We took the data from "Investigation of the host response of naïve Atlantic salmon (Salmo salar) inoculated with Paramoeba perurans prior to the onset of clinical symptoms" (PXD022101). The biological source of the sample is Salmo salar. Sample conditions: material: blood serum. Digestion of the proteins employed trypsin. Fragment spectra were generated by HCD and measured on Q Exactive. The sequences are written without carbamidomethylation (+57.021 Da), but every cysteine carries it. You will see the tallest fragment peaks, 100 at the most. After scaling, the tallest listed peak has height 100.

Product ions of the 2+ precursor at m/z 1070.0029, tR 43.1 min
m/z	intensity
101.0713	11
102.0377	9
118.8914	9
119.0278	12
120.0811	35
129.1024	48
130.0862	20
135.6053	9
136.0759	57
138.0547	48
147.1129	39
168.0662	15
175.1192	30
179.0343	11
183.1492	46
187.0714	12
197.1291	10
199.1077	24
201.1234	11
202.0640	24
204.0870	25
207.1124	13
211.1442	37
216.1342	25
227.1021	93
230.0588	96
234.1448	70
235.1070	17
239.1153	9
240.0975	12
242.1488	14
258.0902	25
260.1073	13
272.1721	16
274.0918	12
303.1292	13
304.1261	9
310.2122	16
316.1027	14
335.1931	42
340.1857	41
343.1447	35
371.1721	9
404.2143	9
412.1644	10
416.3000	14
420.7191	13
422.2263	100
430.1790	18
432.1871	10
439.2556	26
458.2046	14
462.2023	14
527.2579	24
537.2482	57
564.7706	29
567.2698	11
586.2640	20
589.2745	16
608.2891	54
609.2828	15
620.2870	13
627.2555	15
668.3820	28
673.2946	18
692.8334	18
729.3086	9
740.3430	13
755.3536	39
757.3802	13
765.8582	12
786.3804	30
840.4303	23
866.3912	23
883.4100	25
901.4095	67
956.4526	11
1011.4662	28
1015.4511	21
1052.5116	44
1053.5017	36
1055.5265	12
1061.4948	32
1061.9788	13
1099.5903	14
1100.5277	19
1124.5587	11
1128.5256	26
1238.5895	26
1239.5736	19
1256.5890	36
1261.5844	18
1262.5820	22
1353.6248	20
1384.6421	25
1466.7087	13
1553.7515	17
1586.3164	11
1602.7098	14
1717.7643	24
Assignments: y4 (422.23); y2 (234.14); b8 (901.41); y5 (537.25); y6 (608.29); y1-H2O (129.10); y3 (335.19); y1 (147.11); y7 (755.35); b11 (1256.59); F immonium (120.08); prec-NH3(2+) (1061.49); b7 (786.38); y9 (1011.47); y11 (1238.59); b10 (1128.53); y8 (883.41); b12 (1384.64); b2-H2O (258.09); y2-H2O (216.13); b15 (1717.76); y8-NH3 (866.39); b9 (1015.45); y12 (1353.62); y1-NH3 (130.09); b5 (586.26); b11-NH3 (1239.57); b6 (673.29); y14 (1553.75); b4 (458.20); int(QL) (242.15); y13 (1466.71); int(AD) (187.07); y10 (1124.56); int(SL) (201.12); Q immonium (101.07); b3-H2O (371.17); y4-H2O (404.21)
Leading candidate: M(ox)QLS(-h2o)QSLDNLQQFADSTSK (about even, 45%)
Precursor neutral mass: 2137.991 Da